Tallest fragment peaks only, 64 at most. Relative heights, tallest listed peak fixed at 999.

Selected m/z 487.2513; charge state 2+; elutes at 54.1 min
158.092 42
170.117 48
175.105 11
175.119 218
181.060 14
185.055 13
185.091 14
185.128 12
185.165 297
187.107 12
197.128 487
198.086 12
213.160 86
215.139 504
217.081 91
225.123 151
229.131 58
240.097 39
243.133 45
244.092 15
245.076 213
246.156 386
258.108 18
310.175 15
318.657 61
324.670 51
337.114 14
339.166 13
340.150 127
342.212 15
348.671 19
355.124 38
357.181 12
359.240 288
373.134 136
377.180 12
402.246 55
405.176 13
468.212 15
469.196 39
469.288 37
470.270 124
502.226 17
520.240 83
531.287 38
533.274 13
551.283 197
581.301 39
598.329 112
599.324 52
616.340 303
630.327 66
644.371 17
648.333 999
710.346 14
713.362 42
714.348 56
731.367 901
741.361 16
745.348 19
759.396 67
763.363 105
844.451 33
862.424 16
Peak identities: y1+ +R at 175.119, y2+ +A at 246.156, y3+ +I at 359.240, y5+ +EQ at 616.340, y6+ +D at 731.367, y7+ +I at 844.451, b2+ +EI at 243.133, y1-NH3+ at 158.092, y2-NH3+ at 229.131, y3-NH3+ at 342.212, y4-H2O+ at 469.288, y4-NH3+ at 470.270, y5-H2O+ at 598.329, y6-H2O+ at 713.362, y6-H2O++ at 357.181, b2-H2O+ at 225.123, b3-H2O+ at 340.150, b4-H2O+ at 469.196, a2+ at 215.139, int. IA at 185.128, int. DE-CO at 217.081, int. EQ-H2O at 240.097, int. DE at 245.076, int. EQ at 258.108, int. DEQ-H2O at 355.124, int. DEQ at 373.134
Assignment: EIDEQIAR
Est. probability: 99%
PTMs: none; Formula: C40H68N12O16; Theoretical neutral mass: 972.4876 Da; Mass error: +0.4 ppm; Bond coverage: 6 of 7; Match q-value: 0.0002; Organism: Bdellovibrio bacteriovorus; Neutral mass: 972.488 Da; Order not shown by the fragments: E4-Q5

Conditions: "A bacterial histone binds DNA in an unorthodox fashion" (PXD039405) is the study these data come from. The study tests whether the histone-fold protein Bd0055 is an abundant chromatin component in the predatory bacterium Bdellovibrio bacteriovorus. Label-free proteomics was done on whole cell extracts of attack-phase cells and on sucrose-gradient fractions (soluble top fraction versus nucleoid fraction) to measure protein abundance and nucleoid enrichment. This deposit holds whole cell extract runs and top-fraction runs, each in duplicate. The sample: organism: Bdellovibrio bacteriovorus; material: cells; extract: whole cell extract; method: Q Exactive, HCD, 120 min gradient. The digest was prepared with trypsin. Fragmentation = HCD.